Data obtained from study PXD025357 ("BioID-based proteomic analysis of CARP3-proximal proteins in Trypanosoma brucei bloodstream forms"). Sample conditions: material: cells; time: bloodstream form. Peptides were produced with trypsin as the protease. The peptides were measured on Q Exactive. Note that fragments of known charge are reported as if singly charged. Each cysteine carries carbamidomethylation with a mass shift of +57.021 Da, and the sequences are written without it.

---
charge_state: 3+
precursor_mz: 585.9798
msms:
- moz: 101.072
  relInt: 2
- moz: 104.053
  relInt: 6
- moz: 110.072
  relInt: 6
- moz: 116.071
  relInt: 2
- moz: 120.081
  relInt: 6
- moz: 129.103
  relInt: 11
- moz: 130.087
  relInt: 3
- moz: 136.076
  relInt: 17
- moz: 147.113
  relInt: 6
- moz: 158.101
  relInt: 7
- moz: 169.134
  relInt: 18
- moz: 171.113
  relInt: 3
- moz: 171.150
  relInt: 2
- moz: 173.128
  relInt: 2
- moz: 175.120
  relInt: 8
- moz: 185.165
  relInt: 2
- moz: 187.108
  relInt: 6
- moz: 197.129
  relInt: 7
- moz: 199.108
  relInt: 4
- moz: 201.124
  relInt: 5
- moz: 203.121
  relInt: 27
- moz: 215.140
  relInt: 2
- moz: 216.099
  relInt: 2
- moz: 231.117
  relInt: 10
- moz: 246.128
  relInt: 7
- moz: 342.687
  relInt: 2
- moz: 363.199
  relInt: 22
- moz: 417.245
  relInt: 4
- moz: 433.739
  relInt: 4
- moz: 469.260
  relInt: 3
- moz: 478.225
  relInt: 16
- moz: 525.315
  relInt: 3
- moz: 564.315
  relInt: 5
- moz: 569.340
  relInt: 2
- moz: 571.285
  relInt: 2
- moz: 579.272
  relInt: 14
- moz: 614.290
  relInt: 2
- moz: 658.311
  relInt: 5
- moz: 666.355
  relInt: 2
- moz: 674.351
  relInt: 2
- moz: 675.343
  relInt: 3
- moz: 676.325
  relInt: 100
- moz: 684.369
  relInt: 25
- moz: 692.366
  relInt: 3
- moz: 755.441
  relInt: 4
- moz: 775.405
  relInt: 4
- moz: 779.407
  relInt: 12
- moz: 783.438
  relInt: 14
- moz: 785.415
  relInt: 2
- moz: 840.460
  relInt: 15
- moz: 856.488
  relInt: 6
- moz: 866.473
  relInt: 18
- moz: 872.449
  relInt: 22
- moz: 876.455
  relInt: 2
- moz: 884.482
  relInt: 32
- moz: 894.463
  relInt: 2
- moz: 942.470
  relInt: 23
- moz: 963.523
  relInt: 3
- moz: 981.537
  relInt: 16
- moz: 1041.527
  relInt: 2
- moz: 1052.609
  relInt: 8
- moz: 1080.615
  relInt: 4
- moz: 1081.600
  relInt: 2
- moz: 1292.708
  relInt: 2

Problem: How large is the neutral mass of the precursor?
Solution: Multiplying (m/z − 1.00728) by 3 gives a neutral mass of 1754.918 Da.

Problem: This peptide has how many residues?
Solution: 16 residues long.

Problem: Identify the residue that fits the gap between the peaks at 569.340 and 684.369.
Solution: The step is 115.029; aspartate (D) has residue mass 115.027 and matches it.

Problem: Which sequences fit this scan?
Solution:
1) IGRIEDVTPVPTDSTR, very high, 99%

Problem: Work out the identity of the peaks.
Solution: 175.12: y1+ | 363.20: y3+ | 478.23: y4+ | 579.27: y5+ | 676.33: y6+ | 872.45: y8+ | 171.11: b2+ | 569.34: b5+ | 684.37: b6+ | 342.69: b6++ | 783.44: b7+ | 884.48: b8+ | 981.54: b9+ | 1080.62: b10+ | 658.31: y6-H2O+ | 666.36: b6-H2O+ | 866.47: b8-H2O+ | 433.74: b8-H2O++ | 963.52: b9-H2O+ | 755.44: a7+ | 856.49: a8+ | 1052.61: a10+ | 169.13: internal PV-CO | 173.13: internal VT-CO | 197.13: internal PV | 199.11: internal TP | 201.12: internal VT

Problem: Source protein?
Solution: Small ribosomal subunit protein uS11 (RPS14, P19800), residues 119 to 134.

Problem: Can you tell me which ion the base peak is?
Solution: The peak at m/z 676.325 is y6+: the last 6 residues (PTDSTR), charge 1+.